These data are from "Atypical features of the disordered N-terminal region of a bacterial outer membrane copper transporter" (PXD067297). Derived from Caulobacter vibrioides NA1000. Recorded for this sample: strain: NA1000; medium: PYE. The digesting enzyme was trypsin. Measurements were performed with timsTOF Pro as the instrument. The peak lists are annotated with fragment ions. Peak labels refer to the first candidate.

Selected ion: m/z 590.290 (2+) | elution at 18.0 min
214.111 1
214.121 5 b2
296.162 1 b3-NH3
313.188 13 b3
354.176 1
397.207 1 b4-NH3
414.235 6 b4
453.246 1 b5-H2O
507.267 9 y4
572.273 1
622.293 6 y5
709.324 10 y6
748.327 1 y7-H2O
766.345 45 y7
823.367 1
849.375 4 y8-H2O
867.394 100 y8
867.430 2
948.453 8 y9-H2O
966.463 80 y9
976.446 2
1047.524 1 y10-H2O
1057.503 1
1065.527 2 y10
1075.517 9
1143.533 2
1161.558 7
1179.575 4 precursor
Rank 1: NVVTGSDGQFR
P(correct): 99%
Other candidates: -
Molecular formula: C49H78N16O18
Theoretical neutral mass: 1178.5680 Da
Matched intensity: 92%
Backbone bonds with an ion: 7 of 10
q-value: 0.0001
Protein's organism: Caulobacter vibrioides
Neutral mass: 1178.565 Da
Residues the ladder does not order: G8-R11